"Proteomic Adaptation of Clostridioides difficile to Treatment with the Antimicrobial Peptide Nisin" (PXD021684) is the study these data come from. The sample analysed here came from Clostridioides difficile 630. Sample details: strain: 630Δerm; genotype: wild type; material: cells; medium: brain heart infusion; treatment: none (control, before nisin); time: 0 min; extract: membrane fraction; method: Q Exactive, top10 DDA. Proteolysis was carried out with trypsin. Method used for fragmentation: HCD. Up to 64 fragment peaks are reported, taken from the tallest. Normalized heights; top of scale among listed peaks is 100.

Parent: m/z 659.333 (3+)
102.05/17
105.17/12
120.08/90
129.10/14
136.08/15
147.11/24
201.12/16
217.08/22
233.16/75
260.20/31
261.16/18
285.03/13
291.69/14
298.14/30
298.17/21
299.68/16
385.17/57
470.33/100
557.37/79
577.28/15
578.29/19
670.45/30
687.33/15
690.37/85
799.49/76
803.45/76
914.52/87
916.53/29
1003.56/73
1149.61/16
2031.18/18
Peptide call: FLEDTNDNLDELSPLIK
Assignment confidence: 99%
Modified residues: none
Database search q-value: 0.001
From protein: Membrane protein (CD630_14710, Q18BZ0)
Organism: Clostridioides difficile
Precursor neutral mass: 1974.977 Da
Residues whose order the peaks leave open: F1-L2, E3-L9, P14-L15
Ions assigned:
| m/z | ion |
|---|---|
| 470.33 | y4 |
| 120.08 | Imm-F |
| 914.52 | y8 |
| 557.37 | y5 |
| 799.49 | y7 |
| 233.16 | a2 |
| 260.20 | y2 |
| 670.45 | y6 |
| 147.11 | y1 |
| 217.08 | DT internal |
| 298.17 | LSP internal |
| 261.16 | b2 |
| 102.05 | Imm-E |
| 201.12 | LS internal |
| 129.10 | y1-H2O |